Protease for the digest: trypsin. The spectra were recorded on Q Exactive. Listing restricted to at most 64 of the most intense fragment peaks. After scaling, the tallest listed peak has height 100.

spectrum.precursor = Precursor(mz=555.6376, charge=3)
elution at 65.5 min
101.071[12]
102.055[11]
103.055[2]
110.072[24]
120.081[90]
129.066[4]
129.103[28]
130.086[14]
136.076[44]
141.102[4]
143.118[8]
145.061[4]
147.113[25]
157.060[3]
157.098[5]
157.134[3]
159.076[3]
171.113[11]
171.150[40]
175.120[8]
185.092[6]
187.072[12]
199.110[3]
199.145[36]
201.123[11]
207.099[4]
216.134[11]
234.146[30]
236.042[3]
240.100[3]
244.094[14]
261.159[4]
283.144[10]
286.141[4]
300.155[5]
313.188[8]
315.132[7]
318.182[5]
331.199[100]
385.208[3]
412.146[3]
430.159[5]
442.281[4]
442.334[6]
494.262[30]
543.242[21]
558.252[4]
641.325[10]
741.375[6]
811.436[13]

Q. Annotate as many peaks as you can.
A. 147.113: y1 | 234.146: y2 | 331.199: y3 | 494.262: y4 | 641.325: y5 | 811.436: y7 | 199.145: b2 | 741.375: b7 | 129.103: y1-18 | 130.086: y1-17 | 216.134: y2-18 | 313.188: y3-18 | 157.098: y3-18^2+ | 171.150: a2 | 143.118: IG-28 internal | 159.076: GE-28 internal | 171.113: IG internal | 185.092: PS internal | 187.072: GE internal | 244.094: QD internal | 261.159: LF internal | 286.141: DLG internal | 300.155: IGE internal | 315.132: GEQ internal | 318.182: GLF internal | 430.159: GEQD internal | 101.071: imm(Q) | 102.055: imm(E) | 120.081: imm(F) | 136.076: imm(Y)

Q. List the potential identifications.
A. VVIGEQDLGLFYPSK, probability 99%